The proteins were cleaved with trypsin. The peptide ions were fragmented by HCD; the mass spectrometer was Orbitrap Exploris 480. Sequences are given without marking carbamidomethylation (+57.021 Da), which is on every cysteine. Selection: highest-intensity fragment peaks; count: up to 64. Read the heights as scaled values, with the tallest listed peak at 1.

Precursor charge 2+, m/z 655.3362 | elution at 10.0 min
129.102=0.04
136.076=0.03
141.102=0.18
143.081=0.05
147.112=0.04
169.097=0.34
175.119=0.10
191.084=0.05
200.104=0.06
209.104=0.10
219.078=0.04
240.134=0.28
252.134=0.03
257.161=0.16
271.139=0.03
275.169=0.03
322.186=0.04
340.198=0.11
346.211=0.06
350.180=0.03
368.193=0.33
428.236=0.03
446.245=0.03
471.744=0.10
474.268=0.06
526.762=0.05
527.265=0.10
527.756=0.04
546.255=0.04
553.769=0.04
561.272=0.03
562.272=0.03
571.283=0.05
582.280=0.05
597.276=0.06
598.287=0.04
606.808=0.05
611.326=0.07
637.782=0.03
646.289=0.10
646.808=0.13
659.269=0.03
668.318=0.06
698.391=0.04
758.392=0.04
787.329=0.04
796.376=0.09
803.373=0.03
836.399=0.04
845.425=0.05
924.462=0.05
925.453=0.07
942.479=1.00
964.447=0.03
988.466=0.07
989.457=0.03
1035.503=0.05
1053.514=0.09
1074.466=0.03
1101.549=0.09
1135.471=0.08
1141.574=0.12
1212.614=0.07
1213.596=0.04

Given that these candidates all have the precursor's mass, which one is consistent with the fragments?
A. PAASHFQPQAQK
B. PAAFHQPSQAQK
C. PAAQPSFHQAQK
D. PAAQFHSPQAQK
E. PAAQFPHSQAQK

C, i.e. PAAQPSFHQAQK.

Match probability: 99%
Fragment assignments:
129.102,y1-H2O
141.102,a2
143.081,int AA
147.112,y1
169.097,b2
200.104,int AQ
240.134,b3
257.161,y2-H2O
271.139,int AAQ
275.169,y2
340.198,a4
346.211,y3
350.180,b4-H2O
368.193,b4
471.744,y8²⁺
474.268,y4
526.762,y9-H2O²⁺
527.265,y9-NH3²⁺
571.283,y10²⁺
582.280,b11²⁺
597.276,int PSFHQ
598.287,y11-NH3²⁺
606.808,y11²⁺
611.326,y5
668.318,int PSFHQA
758.392,y6
836.399,b8
845.425,y7
924.462,y8-H2O
925.453,y8-NH3
942.479,y8
1035.503,b10
1053.514,y9-NH3
1141.574,y10
1212.614,y11